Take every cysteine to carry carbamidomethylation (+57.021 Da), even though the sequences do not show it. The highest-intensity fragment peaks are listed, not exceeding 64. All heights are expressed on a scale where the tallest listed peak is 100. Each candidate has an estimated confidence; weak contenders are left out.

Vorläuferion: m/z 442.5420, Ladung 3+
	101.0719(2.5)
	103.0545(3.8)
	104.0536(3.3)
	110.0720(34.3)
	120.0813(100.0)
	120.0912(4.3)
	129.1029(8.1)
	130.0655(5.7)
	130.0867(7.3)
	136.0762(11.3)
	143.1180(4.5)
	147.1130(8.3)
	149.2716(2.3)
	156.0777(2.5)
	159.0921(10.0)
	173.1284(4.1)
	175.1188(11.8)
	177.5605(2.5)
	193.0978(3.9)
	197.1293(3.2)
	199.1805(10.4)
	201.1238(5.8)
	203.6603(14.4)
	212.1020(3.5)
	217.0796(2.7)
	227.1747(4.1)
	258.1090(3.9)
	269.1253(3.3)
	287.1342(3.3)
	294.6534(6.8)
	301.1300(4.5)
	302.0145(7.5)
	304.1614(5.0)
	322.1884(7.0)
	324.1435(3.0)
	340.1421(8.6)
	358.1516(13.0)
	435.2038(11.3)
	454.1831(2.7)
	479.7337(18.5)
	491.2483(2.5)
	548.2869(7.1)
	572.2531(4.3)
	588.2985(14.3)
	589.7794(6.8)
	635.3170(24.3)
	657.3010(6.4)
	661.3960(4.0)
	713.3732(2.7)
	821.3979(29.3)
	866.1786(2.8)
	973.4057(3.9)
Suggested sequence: FGYHWSLMER (99%)
Chemical formula: C62H84N16O15S; Calculated monoisotopic mass: 1324.6023 Da; Precursor mass error: +1.4 ppm; Cleavages seen: 8 of 9; Taxon: Homo sapiens; Neutral mass: 1324.604 Da; Order not fixed by the main ion series: G2-Y3
Explained peaks:
* 104.0536 = M immonium
* 110.0720 = H immonium
* 120.0813 = F immonium
* 136.0762 = Y immonium
* 159.0921 = W immonium
* 173.1284 = int. SL-CO
* 175.1188 = y_1
* 201.1238 = int. SL
* 287.1342 = y_2-NH3
* 301.1300 = int. YH
* 304.1614 = y_2
* 324.1435 = int. HW
* 358.1516 = int. GYH
* 435.2038 = y_3
* 479.7337 = y_7^2
* 548.2869 = y_4
* 589.7794 = y_9^2
* 635.3170 = y_5
* 821.3979 = y_6

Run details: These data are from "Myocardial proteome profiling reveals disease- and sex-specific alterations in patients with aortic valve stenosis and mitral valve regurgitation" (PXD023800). The sample was sourced from Homo sapiens. Digestion was done with trypsin. The fragmentation method was HCD.